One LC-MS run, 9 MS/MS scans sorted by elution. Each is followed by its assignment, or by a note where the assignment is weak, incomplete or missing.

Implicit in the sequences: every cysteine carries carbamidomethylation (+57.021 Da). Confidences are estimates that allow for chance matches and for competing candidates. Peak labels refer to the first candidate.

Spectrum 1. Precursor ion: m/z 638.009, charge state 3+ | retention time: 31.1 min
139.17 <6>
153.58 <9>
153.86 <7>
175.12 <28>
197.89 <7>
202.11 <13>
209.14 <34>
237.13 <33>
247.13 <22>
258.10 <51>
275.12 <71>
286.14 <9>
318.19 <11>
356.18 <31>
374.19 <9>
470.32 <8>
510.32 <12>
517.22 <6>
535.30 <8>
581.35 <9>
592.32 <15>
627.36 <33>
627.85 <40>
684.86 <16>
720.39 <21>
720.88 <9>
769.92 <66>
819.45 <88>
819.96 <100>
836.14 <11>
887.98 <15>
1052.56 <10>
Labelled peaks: y1 = 175.12 | y10^2 = 535.30 | y12^2 = 627.36 | y13^2 = 684.86 | y14^2 = 720.39 | y15^2 = 769.92 | y16^2 = 819.45 | y17^2 = 887.98 | y17^3 = 592.32 | b2 = 275.12 | b3 = 374.19 | b4^2 = 237.13 | y4-NH3 = 510.32 | y5-NH3 = 581.35 | y10-NH3 = 1052.56 | b3-H2O = 356.18 | a2 = 247.13 | int VAD = 286.14 | y12^2 iso1 = 627.85 | y16^2 iso1 = 819.96
Peptide matches:
* HHVVADLASQNAAAPVRR - very likely, 90%

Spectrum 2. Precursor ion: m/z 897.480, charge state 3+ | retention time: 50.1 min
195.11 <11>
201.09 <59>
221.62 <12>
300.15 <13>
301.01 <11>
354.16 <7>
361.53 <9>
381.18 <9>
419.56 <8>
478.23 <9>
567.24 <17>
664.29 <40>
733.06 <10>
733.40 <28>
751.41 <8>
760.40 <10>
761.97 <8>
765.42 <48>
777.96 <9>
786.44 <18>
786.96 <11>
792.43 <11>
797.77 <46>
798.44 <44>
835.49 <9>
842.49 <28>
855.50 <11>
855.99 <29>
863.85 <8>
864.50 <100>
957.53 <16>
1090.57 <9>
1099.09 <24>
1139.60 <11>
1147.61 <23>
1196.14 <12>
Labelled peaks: y16^2 = 864.50 | y18^2 = 957.53 | y21^2 = 1099.09 | y22^2 = 1147.61 | y23^2 = 1196.14 | y23^3 = 797.77 | b2 = 201.09 | b3 = 300.15 | y16-H2O^2 = 855.50 | y16-NH3^2 = 855.99 | y21-NH3^2 = 1090.57 | int PP = 195.11 | int PPAD = 381.18 | int PPPAD = 478.23 | int PPADAD = 567.24
Peptide matches:
* AEVPPPADADPSPLRPLAPAATPQRR - toss-up, 60%

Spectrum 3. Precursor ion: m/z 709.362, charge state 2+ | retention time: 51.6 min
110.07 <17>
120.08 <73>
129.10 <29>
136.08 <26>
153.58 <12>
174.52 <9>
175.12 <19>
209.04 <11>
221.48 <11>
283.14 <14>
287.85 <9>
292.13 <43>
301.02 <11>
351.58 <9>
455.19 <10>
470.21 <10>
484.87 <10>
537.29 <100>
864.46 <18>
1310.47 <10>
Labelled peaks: y1 = 175.12 | y4 = 537.29 | y7 = 864.46 | b3 = 292.13 | b4 = 455.19 | immonium H = 110.07 | immonium F = 120.08 | immonium Y = 136.08
Peptide matches:
* SGFYVIVDPQHR - very likely, 90%

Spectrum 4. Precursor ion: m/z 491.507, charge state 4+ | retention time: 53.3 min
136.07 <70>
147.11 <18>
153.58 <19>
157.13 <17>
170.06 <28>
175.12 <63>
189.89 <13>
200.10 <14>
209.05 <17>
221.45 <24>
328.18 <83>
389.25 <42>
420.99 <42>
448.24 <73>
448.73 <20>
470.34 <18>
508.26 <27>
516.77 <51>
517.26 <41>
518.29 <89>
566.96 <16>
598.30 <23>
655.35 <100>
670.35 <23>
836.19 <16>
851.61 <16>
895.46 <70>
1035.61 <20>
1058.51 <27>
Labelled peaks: y1 = 175.12 | y3 = 389.25 | y4 = 518.29 | y5 = 655.35 | y5^2 = 328.18 | b9^2 = 516.77 | b10^2 = 598.30 | immonium Y = 136.07
Peptide matches:
* HPQRPSTLDYIHELTR - very likely, 90%

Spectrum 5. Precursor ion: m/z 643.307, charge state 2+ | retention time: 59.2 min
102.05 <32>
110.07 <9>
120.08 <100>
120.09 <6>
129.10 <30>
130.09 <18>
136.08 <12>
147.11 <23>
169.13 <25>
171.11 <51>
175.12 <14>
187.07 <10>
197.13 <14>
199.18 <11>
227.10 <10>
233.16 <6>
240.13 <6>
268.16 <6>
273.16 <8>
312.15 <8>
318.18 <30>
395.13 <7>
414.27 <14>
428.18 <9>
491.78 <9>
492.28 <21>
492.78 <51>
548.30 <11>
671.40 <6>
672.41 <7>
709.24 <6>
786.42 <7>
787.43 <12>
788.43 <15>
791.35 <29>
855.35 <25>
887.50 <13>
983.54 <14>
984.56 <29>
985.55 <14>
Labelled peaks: y1 = 147.11 | y7 = 855.35 | y7^2 = 428.18 | b2 = 171.11 | b3 = 318.18 | y1-H2O = 129.10 | y1-NH3 = 130.09 | y7-CH4SO = 791.35 | int LPG = 268.16 | int PGDM[Oxidation]YE = 709.24 | immonium E = 102.05 | immonium F = 120.08 | immonium Y = 136.08
Peptide matches:
* LGFLPGDM[Oxidation]YEK - very likely, 90%

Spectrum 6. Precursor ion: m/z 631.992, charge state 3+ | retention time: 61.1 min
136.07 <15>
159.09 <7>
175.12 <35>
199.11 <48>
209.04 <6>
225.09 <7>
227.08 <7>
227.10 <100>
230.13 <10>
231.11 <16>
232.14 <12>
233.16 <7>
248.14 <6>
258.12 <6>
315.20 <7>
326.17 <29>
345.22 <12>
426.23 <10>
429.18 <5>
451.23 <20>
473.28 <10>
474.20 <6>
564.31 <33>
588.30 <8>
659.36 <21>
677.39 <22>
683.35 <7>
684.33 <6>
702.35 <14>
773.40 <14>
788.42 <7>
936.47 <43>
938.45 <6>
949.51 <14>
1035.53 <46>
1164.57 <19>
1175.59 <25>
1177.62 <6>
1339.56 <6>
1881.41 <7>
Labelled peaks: y1 = 175.12 | y3 = 451.23 | y4 = 564.31 | y5 = 677.39 | y8 = 949.51 | y10 = 1175.59 | y10^2 = 588.30 | y6-NH3 = 788.42 | b2-H2O = 258.12 | b4-H2O = 474.20 | b6-NH3 = 702.35 | a2 = 248.14
Peptide matches:
* QFESKVPEGSQILFER - very likely, 90%
Another precursor seems to contribute: PEVYNWQLGR/2 at m/z 631.32, with b2 = 227.10 | y2 = 232.14 | b3 = 326.17 | y3 = 345.22 | y4 = 473.28 | y5 = 659.36 | y6 = 773.40 | y7 = 936.47 | y8 = 1035.53 | y9 = 1164.57

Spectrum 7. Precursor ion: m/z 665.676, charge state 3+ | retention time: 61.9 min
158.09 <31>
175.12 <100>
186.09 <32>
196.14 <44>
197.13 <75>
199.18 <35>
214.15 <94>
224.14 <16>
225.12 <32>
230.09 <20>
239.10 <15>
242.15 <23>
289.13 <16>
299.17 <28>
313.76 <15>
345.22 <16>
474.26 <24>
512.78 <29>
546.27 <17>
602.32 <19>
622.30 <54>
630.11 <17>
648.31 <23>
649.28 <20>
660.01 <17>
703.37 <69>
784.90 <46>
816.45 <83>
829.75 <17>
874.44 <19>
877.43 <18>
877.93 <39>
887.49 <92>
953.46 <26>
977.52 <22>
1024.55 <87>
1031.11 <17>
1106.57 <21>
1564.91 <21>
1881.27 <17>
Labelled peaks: y1 = 175.12 | y4 = 474.26 | y5 = 602.32 | y6 = 703.37 | y7 = 816.45 | y8 = 887.49 | y9 = 1024.55 | y9^2 = 512.78 | y15^2 = 784.90 | y17^2 = 877.43 | b2 = 242.15 | b3 = 299.17 | y1-NH3 = 158.09 | b2-H2O = 224.14 | b2-NH3 = 225.12 | b10-H2O = 953.46 | a2 = 214.15 | parent-NH3^3 = 660.01 | int GQ = 186.09
Peptide matches:
* QIGQGSEGTIHALTQGLER - near certain, 99%

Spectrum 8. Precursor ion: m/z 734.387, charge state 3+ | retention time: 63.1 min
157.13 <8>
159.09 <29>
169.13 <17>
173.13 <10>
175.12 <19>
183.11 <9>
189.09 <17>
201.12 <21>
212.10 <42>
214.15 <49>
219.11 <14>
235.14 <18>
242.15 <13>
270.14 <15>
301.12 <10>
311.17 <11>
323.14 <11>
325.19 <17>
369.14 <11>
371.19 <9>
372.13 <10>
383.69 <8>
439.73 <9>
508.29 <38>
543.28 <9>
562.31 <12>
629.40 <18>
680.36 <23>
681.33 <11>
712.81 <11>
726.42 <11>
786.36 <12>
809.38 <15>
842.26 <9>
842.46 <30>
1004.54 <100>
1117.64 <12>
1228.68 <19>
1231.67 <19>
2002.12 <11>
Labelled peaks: y1 = 175.12 | y4 = 508.29 | y9 = 1004.54 | y10 = 1117.64 | y11 = 1231.67 | y15^2 = 842.46 | b2 = 201.12 | b2-H2O = 183.11 | b3-H2O = 270.14 | b4-H2O = 371.19 | a2 = 173.13 | int PNL = 325.19
Peptide matches:
* LSSTEPNLQNIPVKGDYGLR - very likely, 90%

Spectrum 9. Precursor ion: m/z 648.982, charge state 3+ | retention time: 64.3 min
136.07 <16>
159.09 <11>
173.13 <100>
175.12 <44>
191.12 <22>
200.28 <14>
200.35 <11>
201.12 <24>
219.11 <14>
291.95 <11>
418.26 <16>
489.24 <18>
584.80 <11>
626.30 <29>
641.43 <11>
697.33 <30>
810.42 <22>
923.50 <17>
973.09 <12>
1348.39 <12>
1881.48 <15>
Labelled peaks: y1 = 175.12 | y4 = 489.24 | y5 = 626.30 | y6 = 697.33 | y7 = 810.42 | y8 = 923.50 | y11^2 = 584.80 | b2 = 201.12 | a2 = 173.13 | int FA-CO = 191.12 | int FA = 219.11
Peptide matches:
* SIFAENDGTSLLAHAQDR - very likely, 90%

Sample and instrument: The sample was taken from Nitrospira moscoviensis. Sample conditions: run type: fraction series; strain: M-1; genome: NZ_CP011801.1; material: cells; medium: NOB mineral salts medium with nitrite; setting: membrane bioreactor, steady state; extract: soluble protein fraction, high pH reversed-phase fractionated; fraction: high pH fraction 5. Proteins were proteolysed with trypsin. Run on Q Exactive.